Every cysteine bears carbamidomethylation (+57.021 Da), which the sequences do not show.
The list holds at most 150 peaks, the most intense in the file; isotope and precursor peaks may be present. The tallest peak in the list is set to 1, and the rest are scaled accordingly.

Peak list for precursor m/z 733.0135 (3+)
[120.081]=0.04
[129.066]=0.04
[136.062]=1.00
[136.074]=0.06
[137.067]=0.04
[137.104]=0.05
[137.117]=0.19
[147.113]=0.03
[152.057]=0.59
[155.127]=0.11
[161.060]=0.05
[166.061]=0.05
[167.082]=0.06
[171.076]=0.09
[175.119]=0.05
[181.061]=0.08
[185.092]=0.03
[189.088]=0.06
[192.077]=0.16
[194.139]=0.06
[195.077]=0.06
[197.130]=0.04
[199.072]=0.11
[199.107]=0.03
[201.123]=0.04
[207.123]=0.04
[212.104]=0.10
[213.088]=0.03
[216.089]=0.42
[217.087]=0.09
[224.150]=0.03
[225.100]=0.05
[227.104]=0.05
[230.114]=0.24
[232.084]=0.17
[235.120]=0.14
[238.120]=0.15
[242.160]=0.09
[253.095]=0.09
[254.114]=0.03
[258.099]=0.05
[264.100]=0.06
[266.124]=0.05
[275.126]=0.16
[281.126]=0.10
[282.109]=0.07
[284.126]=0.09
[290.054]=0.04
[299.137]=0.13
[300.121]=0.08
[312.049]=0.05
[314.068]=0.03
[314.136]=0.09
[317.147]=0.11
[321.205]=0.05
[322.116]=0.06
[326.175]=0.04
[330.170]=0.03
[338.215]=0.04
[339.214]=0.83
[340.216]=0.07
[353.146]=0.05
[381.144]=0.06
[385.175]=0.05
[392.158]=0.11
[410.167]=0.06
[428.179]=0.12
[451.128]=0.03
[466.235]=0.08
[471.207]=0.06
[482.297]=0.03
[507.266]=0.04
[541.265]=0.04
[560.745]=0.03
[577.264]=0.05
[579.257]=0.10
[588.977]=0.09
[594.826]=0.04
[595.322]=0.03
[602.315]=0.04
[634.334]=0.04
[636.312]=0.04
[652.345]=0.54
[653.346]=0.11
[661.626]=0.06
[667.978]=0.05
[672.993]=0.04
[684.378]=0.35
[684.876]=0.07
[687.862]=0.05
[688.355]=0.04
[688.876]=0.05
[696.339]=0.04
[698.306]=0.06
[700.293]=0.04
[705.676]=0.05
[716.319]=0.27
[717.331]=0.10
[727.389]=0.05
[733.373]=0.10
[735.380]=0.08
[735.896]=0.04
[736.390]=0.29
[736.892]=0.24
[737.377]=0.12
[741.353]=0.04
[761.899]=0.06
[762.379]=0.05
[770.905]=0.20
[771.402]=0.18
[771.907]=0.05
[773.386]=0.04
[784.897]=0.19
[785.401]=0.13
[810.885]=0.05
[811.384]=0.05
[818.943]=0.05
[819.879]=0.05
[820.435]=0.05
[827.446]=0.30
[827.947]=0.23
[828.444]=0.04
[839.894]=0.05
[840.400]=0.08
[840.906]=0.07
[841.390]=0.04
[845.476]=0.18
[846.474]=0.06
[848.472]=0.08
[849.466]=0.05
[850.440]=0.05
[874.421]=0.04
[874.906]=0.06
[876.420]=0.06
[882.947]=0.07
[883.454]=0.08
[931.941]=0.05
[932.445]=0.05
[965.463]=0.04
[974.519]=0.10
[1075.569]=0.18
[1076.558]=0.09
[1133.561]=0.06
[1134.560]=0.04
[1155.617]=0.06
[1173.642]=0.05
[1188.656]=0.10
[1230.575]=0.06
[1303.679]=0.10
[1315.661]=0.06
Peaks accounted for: 137.117 is y1-H2O, 155.127 is y1, 189.088 is a2, 199.072 is b2-H2O, 224.150 is y2-H2O, 242.160 is y2, 284.126 is int(PAD), 299.137 is int(STQ-H2O), 300.121 is b3-H2O, 314.136 is int(PTD), 317.147 is int(STQ), 321.205 is y3-H2O, 330.170 is int(DLT), 339.214 is y3, 340.216 is y3 isotope, 428.179 is b4-H2O, 451.128 is int(S[Phospho]PAD), 541.265 is b5-H2O, 594.826 is y11++, 595.322 is y11++ isotope, 634.334 is y6-H2O, 652.345 is y6, 653.346 is y6 isotope, 687.862 is y13++, 688.355 is y13++ isotope, 727.389 is y14-H2O++, 736.390 is y14++, 736.892 is y14++ isotope, 770.905 is y15-H3PO4++, 771.402 is y15-H3PO4++ isotope, 771.907 is y15-H3PO4++ 2nd isotope, 810.885 is y15-H2O++, 811.384 is y15-H2O++ isotope, 819.879 is y15++, 845.476 is y8, 846.474 is y8 isotope, 876.420 is y16++, 931.941 is y17-NH3++, 932.445 is y17-NH3++ isotope, 974.519 is y9, 1075.569 is y10, 1076.558 is y10 isotope, 1188.656 is y11, 1303.679 is y12
Proposed peptide: ESTQLS[Phospho]PADLTEGK[Label:13C(6)15N(2)]PTDPSK[Label:13C(6)15N(2)]
Confidence: 0.99
Modifications: phosphorylation on S6, a heavy SILAC label on K14 and a heavy SILAC label on K20; Formula: C76[13C]12H146N19[15N]4O39P; Cleavages seen: 13 of 19; Protein match: RNA cytosine C(5)-methyltransferase NSUN2 (NSUN2, Q08J23); Measured neutral mass: 2196.019 Da

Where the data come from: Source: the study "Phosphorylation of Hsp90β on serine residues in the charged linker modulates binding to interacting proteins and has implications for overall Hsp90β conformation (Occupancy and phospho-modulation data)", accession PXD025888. Material from Homo sapiens was analysed. Run on Orbitrap Fusion.